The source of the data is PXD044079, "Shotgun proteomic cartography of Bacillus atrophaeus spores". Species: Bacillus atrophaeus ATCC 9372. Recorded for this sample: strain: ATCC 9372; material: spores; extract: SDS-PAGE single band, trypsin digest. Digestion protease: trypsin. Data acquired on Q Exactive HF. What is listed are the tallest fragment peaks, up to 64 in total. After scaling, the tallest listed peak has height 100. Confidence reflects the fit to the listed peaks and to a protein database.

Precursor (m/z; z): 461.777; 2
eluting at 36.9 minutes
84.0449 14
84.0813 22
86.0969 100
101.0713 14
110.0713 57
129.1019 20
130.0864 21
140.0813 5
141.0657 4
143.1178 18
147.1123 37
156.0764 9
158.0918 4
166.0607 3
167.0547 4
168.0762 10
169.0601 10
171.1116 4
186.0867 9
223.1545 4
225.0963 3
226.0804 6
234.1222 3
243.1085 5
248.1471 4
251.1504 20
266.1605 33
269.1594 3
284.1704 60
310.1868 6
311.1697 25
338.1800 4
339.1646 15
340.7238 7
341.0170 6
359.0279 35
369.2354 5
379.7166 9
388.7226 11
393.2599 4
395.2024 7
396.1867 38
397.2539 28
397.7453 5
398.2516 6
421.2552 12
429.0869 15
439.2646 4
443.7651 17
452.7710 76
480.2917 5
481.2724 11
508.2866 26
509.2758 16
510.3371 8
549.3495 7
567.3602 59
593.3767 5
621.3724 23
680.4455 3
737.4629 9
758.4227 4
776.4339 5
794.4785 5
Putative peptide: QGGLGIIHK - high
Modified residues: none
Monoisotopic mass: 921.5396 Da
Bond coverage: 8 of 8
Identified fragments: Q-NH3 immonium 84.04, K-NH3 immonium 84.08, L/I immonium 86.10, a1 101.07, H immonium 110.07, y1-H2O 129.10, y1-NH3 130.09, internal GL-CO 143.12, y1 147.11, a2 158.09, b2-H2O 168.08, b2-NH3 169.06, internal GL 171.11, b2 186.09, internal IH-CO 223.15, b3-H2O 225.10, b3-NH3 226.08, b3 243.11, internal IH 251.15, y2-H2O 266.16, y2 284.17, b4-H2O 338.18, b4-NH3 339.16, y6²⁺ 340.72, y7²⁺ 369.24, b8-H2O²⁺ 379.72, b8²⁺ 388.72, b5-H2O 395.20, b5-NH3 396.19, y3 397.25, y8²⁺ 397.75, internal GIIH 421.26, precursor-H2O²⁺ 452.77, b6-H2O 508.29, y4 510.34, y5 567.36, b7-H2O 621.37, y6 680.45, y7 737.46, b8-H2O 758.42, b8 776.43, y8 794.48